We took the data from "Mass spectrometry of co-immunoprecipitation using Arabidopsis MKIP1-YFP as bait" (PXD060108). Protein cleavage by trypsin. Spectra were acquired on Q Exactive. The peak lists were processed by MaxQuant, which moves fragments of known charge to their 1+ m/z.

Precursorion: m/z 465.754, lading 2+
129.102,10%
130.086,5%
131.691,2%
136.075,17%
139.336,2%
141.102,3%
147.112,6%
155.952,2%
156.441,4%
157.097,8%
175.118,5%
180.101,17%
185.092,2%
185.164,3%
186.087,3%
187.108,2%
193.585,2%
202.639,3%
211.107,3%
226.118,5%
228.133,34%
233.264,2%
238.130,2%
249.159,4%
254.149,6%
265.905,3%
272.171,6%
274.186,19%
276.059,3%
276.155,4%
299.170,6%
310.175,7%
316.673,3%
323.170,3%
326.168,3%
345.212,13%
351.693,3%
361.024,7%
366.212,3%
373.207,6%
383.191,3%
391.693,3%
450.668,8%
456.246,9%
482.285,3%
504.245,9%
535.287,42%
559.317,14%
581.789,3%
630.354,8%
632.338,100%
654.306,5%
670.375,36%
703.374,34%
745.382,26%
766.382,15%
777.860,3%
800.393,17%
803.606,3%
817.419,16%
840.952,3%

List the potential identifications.
#1 INAPPQYK (near certain)

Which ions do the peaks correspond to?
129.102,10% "y(1)-18"
130.086,5% "y(1)-17"
131.691,2% "none"
136.075,17% "imm(Y)"
139.336,2% "none"
141.102,3% "none"
147.112,6% "y(1)"
155.952,2% "none"
156.441,4% "none"
157.097,8% "none"
175.118,5% "none"
180.101,17% "none"
185.092,2% "none"
185.164,3% "none"
186.087,3% "int(NA)"
187.108,2% "none"
193.585,2% "none"
202.639,3% "none"
211.107,3% "b(2)-17"
226.118,5% "int(PQ)"
228.133,34% "b(2)"
233.264,2% "none"
238.130,2% "none"
249.159,4% "none"
254.149,6% "none"
265.905,3% "none"
272.171,6% "none"
274.186,19% "none"
276.059,3% "none"
276.155,4% "none"
299.170,6% "b(3)"
310.175,7% "y(2)"
316.673,3% "y(5)^2"
323.170,3% "int(PPQ)"
326.168,3% "none"
345.212,13% "none"
351.693,3% "none"
361.024,7% "none"
366.212,3% "none"
373.207,6% "none"
383.191,3% "none"
391.693,3% "none"
450.668,8% "none"
456.246,9% "none"
482.285,3% "none"
504.245,9% "none"
535.287,42% "y(4)"
559.317,14% "none"
581.789,3% "none"
630.354,8% "none"
632.338,100% "y(5)"
654.306,5% "none"
670.375,36% "none"
703.374,34% "y(6)"
745.382,26% "none"
766.382,15% "b(7)-18"
777.860,3% "none"
800.393,17% "y(7)-17"
803.606,3% "none"
817.419,16% "y(7)"
840.952,3% "none"